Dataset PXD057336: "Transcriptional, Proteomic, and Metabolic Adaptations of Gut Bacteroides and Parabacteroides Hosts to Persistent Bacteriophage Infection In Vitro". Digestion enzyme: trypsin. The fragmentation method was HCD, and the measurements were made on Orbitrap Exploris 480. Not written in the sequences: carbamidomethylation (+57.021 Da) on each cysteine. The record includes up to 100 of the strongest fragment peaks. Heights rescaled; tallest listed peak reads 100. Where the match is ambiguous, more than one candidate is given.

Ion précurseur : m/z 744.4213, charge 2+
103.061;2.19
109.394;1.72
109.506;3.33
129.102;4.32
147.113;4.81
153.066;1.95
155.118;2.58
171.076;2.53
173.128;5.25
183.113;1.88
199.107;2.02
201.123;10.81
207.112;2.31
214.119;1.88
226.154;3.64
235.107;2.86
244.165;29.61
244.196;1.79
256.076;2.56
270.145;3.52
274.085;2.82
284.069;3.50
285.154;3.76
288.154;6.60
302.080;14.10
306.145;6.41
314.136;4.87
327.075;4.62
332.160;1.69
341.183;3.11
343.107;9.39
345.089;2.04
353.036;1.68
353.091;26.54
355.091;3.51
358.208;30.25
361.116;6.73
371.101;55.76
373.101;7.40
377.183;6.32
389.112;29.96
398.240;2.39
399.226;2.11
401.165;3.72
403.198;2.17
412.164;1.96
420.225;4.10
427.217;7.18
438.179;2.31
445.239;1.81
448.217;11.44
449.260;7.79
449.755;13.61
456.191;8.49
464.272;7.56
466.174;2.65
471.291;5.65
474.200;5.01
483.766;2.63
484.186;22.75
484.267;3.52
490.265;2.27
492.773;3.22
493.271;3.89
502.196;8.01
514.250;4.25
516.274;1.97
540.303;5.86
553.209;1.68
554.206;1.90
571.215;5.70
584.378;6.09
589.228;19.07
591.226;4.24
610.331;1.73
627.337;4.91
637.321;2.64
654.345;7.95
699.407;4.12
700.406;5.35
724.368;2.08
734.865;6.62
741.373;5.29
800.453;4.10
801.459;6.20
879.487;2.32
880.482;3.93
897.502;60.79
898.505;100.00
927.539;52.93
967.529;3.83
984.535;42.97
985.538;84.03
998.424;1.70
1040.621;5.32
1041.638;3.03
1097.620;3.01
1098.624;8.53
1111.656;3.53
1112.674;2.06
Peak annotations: 927.54 -> y8, 464.27 -> y8^2+, 1040.62 -> y9 +I, 1111.66 -> y10 +A, 235.11 -> b2 +AY, 306.15 -> b3 +A, 377.18 -> b4 +A, 448.22 -> b5 +A, 207.11 -> a2, 420.23 -> a5
Possible sequences: {"AYAAAIPPLQAFVR": "high, 90%"}
PTMs: none | Molecular formula: C71H110N18O17 | Calculated monoisotopic mass: 1486.8296 Da | Share of listed intensity explained: 11% | Bonds covered: 5 of 13 | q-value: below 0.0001 | Precursor neutral mass: 1486.828 Da